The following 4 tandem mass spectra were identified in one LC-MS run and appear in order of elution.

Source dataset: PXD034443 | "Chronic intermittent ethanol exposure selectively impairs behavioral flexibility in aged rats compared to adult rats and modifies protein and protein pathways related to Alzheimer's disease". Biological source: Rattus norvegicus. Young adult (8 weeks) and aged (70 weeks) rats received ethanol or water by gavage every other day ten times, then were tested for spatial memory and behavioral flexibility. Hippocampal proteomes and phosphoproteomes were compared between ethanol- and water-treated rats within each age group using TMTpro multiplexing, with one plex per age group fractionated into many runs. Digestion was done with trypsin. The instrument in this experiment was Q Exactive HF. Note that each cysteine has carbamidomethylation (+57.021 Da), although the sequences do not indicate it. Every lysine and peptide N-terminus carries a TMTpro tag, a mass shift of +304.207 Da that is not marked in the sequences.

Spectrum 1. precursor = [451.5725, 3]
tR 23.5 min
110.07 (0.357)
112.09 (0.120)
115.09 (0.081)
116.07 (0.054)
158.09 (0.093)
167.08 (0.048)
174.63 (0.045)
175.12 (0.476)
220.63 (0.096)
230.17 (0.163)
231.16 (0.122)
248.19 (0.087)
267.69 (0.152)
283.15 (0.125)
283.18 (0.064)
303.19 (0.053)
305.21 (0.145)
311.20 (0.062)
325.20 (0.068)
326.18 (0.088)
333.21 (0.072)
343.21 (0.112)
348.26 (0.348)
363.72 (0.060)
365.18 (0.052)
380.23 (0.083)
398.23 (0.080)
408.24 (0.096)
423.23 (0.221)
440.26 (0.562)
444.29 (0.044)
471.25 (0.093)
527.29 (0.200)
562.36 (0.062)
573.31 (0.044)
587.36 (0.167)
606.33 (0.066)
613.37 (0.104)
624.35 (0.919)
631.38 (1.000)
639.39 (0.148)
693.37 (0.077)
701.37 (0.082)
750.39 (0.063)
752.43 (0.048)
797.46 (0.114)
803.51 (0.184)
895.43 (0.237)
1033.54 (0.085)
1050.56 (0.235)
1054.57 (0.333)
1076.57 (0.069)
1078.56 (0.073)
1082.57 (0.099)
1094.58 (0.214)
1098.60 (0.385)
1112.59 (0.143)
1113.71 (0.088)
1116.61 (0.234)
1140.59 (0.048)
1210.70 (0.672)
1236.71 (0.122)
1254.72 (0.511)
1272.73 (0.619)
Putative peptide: RTS(ph)PSPPAR - firm, 99%
Explained intensity: 42%
Peak annotations:
110.07 (0.357) = ?
112.09 (0.120) = R-NH3 immonium
115.09 (0.081) = ?
116.07 (0.054) = ?
158.09 (0.093) = y1-NH3
167.08 (0.048) = ?
174.63 (0.045) = ?
175.12 (0.476) = y1
220.63 (0.096) = y4++
230.17 (0.163) = ?
231.16 (0.122) = b1++
248.19 (0.087) = ?
267.69 (0.152) = ?
283.15 (0.125) = ?
283.18 (0.064) = ?
303.19 (0.053) = ?
305.21 (0.145) = whole tag
311.20 (0.062) = ?
325.20 (0.068) = y3-H2O
326.18 (0.088) = y3-NH3
333.21 (0.072) = ?
343.21 (0.112) = y3
348.26 (0.348) = ?
363.72 (0.060) = ?
365.18 (0.052) = b3++
380.23 (0.083) = ?
398.23 (0.080) = ?
408.24 (0.096) = b5-H3PO4++
423.23 (0.221) = y4-NH3
440.26 (0.562) = y4
444.29 (0.044) = ?
471.25 (0.093) = ?
527.29 (0.200) = y5
562.36 (0.062) = b2
573.31 (0.044) = ?
587.36 (0.167) = ?
606.33 (0.066) = y6-H2O
613.37 (0.104) = ?
624.35 (0.919) = y6
631.38 (1.000) = b3-H3PO4
639.39 (0.148) = ?
693.37 (0.077) = y7-H3PO4
701.37 (0.082) = a3
750.39 (0.063) = ?
752.43 (0.048) = ?
797.46 (0.114) = ?
803.51 (0.184) = ?
895.43 (0.237) = b5-H2O
1033.54 (0.085) = ?
1050.56 (0.235) = ?
1054.57 (0.333) = ?
1076.57 (0.069) = ?
1078.56 (0.073) = ?
1082.57 (0.099) = ?
1094.58 (0.214) = ?
1098.60 (0.385) = ?
1112.59 (0.143) = ?
1113.71 (0.088) = ?
1116.61 (0.234) = ?
1140.59 (0.048) = ?
1210.70 (0.672) = ?
1236.71 (0.122) = ?
1254.72 (0.511) = ?
1272.73 (0.619) = ?

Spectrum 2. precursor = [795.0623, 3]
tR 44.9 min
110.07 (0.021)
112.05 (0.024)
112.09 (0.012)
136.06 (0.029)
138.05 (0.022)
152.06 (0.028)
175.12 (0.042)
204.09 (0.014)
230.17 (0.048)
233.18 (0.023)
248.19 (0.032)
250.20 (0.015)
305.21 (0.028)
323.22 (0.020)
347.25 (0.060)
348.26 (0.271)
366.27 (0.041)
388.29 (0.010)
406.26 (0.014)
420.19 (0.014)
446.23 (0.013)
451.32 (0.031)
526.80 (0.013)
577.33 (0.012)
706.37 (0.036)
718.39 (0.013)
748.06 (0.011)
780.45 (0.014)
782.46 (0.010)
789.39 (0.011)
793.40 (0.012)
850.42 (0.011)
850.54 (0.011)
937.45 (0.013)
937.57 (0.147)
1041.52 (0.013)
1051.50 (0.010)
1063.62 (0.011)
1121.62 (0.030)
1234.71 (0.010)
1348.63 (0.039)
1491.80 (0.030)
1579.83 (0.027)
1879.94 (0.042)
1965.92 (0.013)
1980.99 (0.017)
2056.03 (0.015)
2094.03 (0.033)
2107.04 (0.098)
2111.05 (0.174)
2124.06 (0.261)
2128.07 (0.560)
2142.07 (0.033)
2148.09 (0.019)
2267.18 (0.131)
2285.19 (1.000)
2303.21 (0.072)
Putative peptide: TGNESGSNLS(ph)DSGSVKR - firm, 99%
Explained intensity: 14%
Peak annotations:
110.07 (0.021) = ?
112.05 (0.024) = ?
112.09 (0.012) = R-NH3 immonium
136.06 (0.029) = ?
138.05 (0.022) = ?
152.06 (0.028) = ?
175.12 (0.042) = y1
204.09 (0.014) = ?
230.17 (0.048) = ?
233.18 (0.023) = ?
248.19 (0.032) = ?
250.20 (0.015) = ?
305.21 (0.028) = whole tag
323.22 (0.020) = ?
347.25 (0.060) = ?
348.26 (0.271) = ?
366.27 (0.041) = ?
388.29 (0.010) = ?
406.26 (0.014) = b1
420.19 (0.014) = ?
446.23 (0.013) = ?
451.32 (0.031) = ?
526.80 (0.013) = y7++
577.33 (0.012) = b3
706.37 (0.036) = b4
718.39 (0.013) = y11-H3PO4++
748.06 (0.011) = ?
780.45 (0.014) = ?
782.46 (0.010) = ?
789.39 (0.011) = precursor-NH3+++
793.40 (0.012) = b5
850.42 (0.011) = b6
850.54 (0.011) = y5
937.45 (0.013) = b7
937.57 (0.147) = y6
1041.52 (0.013) = ?
1051.50 (0.010) = b8
1063.62 (0.011) = ?
1121.62 (0.030) = y8-H3PO4
1234.71 (0.010) = y9-H3PO4
1348.63 (0.039) = b11-H3PO4
1491.80 (0.030) = ?
1579.83 (0.027) = y13-H3PO4
1879.94 (0.042) = y16-H3PO4
1965.92 (0.013) = ?
1980.99 (0.017) = ?
2056.03 (0.015) = ?
2094.03 (0.033) = ?
2107.04 (0.098) = ?
2111.05 (0.174) = ?
2124.06 (0.261) = ?
2128.07 (0.560) = ?
2142.07 (0.033) = ?
2148.09 (0.019) = ?
2267.18 (0.131) = ?
2285.19 (1.000) = ?
2303.21 (0.072) = ?

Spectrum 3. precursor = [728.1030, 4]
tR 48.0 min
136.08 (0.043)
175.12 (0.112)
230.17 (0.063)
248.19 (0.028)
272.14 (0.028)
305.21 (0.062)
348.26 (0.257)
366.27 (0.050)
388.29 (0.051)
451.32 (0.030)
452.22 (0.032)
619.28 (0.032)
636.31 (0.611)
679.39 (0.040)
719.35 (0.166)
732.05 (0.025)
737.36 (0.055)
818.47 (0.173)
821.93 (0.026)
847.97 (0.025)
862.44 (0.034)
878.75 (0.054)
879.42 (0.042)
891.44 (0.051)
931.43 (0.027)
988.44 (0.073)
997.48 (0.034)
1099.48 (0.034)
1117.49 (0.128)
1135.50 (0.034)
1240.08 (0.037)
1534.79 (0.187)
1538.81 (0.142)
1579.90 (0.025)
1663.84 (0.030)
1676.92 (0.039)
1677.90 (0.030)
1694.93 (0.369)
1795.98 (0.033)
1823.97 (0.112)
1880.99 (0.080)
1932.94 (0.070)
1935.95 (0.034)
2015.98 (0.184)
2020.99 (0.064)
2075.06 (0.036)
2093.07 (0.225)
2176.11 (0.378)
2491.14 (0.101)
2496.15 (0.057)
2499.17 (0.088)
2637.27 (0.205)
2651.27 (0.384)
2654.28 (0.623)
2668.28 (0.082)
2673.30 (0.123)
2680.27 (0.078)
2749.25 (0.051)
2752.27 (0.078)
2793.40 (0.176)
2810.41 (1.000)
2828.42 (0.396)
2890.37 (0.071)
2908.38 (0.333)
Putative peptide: LREDNNKTDEGPDT(ph)PSYNR - firm, 99%
Explained intensity: 34%
Peak annotations:
136.08 (0.043) = Y immonium
175.12 (0.112) = y1
230.17 (0.063) = ?
248.19 (0.028) = ?
272.14 (0.028) = y2-NH3
305.21 (0.062) = whole tag
348.26 (0.257) = ?
366.27 (0.050) = ?
388.29 (0.051) = ?
451.32 (0.030) = ?
452.22 (0.032) = y3
619.28 (0.032) = y5-NH3
636.31 (0.611) = y5
679.39 (0.040) = ?
719.35 (0.166) = y6-H3PO4
732.05 (0.025) = ?
737.36 (0.055) = ?
818.47 (0.173) = b4
821.93 (0.026) = ?
847.97 (0.025) = b9++
862.44 (0.034) = ?
878.75 (0.054) = ?
879.42 (0.042) = ?
891.44 (0.051) = ?
931.43 (0.027) = y8-H3PO4
988.44 (0.073) = y9-H3PO4
997.48 (0.034) = y15-H3PO4++
1099.48 (0.034) = ?
1117.49 (0.128) = y10-H3PO4
1135.50 (0.034) = ?
1240.08 (0.037) = ?
1534.79 (0.187) = ?
1538.81 (0.142) = ?
1579.90 (0.025) = b8
1663.84 (0.030) = ?
1676.92 (0.039) = b9-H2O
1677.90 (0.030) = b9-NH3
1694.93 (0.369) = b9
1795.98 (0.033) = a10
1823.97 (0.112) = b10
1880.99 (0.080) = b11
1932.94 (0.070) = ?
1935.95 (0.034) = ?
2015.98 (0.184) = ?
2020.99 (0.064) = ?
2075.06 (0.036) = b13-H2O
2093.07 (0.225) = b13
2176.11 (0.378) = b14-H3PO4
2491.14 (0.101) = ?
2496.15 (0.057) = ?
2499.17 (0.088) = ?
2637.27 (0.205) = ?
2651.27 (0.384) = ?
2654.28 (0.623) = ?
2668.28 (0.082) = ?
2673.30 (0.123) = ?
2680.27 (0.078) = ?
2749.25 (0.051) = ?
2752.27 (0.078) = ?
2793.40 (0.176) = ?
2810.41 (1.000) = ?
2828.42 (0.396) = ?
2890.37 (0.071) = ?
2908.38 (0.333) = ?

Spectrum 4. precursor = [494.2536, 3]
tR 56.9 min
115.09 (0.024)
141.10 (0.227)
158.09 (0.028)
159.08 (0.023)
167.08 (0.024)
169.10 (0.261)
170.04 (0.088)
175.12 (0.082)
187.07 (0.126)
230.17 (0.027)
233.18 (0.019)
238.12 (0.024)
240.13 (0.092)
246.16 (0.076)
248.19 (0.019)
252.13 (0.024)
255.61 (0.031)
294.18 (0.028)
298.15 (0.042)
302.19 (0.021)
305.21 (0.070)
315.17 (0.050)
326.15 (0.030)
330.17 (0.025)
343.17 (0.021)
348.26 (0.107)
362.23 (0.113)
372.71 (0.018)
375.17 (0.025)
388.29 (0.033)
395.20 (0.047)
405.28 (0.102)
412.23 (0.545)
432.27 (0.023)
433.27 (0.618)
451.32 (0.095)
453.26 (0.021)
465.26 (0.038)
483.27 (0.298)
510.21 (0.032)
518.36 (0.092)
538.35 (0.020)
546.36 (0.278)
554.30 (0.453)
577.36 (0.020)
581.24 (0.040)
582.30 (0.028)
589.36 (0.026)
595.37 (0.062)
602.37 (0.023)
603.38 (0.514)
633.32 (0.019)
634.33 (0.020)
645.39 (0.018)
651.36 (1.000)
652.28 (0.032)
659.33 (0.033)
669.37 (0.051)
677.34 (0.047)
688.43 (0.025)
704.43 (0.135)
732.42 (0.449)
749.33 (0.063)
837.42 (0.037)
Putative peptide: GAIGEPAAPS(ph)AR - firm, 99%
Explained intensity: 83%
Peak annotations:
115.09 (0.024) = ?
141.10 (0.227) = int(PA-CO)
158.09 (0.028) = y1-NH3
159.08 (0.023) = int(GE-CO)
167.08 (0.024) = ?
169.10 (0.261) = int(PA)
170.04 (0.088) = ?
175.12 (0.082) = y1
187.07 (0.126) = int(GE)
230.17 (0.027) = ?
233.18 (0.019) = ?
238.12 (0.024) = ?
240.13 (0.092) = int(PAA)
246.16 (0.076) = y2
248.19 (0.019) = ?
252.13 (0.024) = ?
255.61 (0.031) = y4++
294.18 (0.028) = ?
298.15 (0.042) = ?
302.19 (0.021) = ?
305.21 (0.070) = whole tag
315.17 (0.050) = y3-H3PO4
326.15 (0.030) = ?
330.17 (0.025) = ?
343.17 (0.021) = ?
348.26 (0.107) = ?
362.23 (0.113) = b1
372.71 (0.018) = ?
375.17 (0.025) = y7++
388.29 (0.033) = ?
395.20 (0.047) = ?
405.28 (0.102) = a2
412.23 (0.545) = y4-H3PO4
432.27 (0.023) = ?
433.27 (0.618) = b2
451.32 (0.095) = ?
453.26 (0.021) = ?
465.26 (0.038) = ?
483.27 (0.298) = y5-H3PO4
510.21 (0.032) = y4
518.36 (0.092) = a3
538.35 (0.020) = ?
546.36 (0.278) = b3
554.30 (0.453) = y6-H3PO4
577.36 (0.020) = ?
581.24 (0.040) = y5
582.30 (0.028) = ?
589.36 (0.026) = ?
595.37 (0.062) = ?
602.37 (0.023) = ?
603.38 (0.514) = b4
633.32 (0.019) = ?
634.33 (0.020) = ?
645.39 (0.018) = ?
651.36 (1.000) = y7-H3PO4
652.28 (0.032) = y6
659.33 (0.033) = ?
669.37 (0.051) = ?
677.34 (0.047) = ?
688.43 (0.025) = ?
704.43 (0.135) = a5
732.42 (0.449) = b5
749.33 (0.063) = y7
837.42 (0.037) = y9-H3PO4